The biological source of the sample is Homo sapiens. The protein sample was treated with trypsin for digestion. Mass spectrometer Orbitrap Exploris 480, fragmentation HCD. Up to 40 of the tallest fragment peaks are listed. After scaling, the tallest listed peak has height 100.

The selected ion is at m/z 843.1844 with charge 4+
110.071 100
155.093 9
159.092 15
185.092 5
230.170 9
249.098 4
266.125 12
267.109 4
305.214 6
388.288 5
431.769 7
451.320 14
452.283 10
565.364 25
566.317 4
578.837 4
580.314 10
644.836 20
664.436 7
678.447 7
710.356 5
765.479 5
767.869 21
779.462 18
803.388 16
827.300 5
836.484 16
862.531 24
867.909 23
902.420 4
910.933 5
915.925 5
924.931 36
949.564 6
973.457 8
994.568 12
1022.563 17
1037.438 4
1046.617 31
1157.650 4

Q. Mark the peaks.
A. 451.320 (y1 +K[TMTpro]) | 678.447 (y3 +LN) | 765.479 (y4 +S) | 862.531 (y5 +P) | 431.769 (y5^2) | 949.564 (y6 +S) | 1046.617 (y7 +P) | 452.283 (b1 +[TMTpro]-F) | 565.364 (b2 +I) | 664.436 (b3 +V) | 779.462 (b4 +D) | 836.484 (b5 +G) | 1022.563 (b6 +W) | 580.314 (b7^2 +H) | 644.836 (b8^2 +E) | 710.356 (b9^2 +M) | 767.869 (b10^2 +D) | 803.388 (b11^2 +A) | 867.909 (b12^2 +E) | 924.931 (b13^2 +N) | 973.457 (b14^2 +P) | 1157.650 (y8-NH3) | 578.837 (y8-H2O^2) | 915.925 (b13-H2O^2) | 994.568 (a6) | 185.092 (internal-PS) | 249.098 (internal-HE-H2O) | 266.125 (internal-HQ) | 267.109 (internal-HE) | 110.071 (imm H) | 159.092 (imm W) | 305.214 (whole tag)

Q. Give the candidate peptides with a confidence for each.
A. [TMTpro]-FIVDGWHEMDAENPLHQPSPSLNK[TMTpro]
Reliability: very strong, 99%

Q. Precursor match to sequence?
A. Calc. m/z 843.1850, error -0.7 ppm.

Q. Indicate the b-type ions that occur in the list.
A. b1, b2, b3, b4, b5, b6, b7, b8, b9, b10, b11, b12, b13 and b14.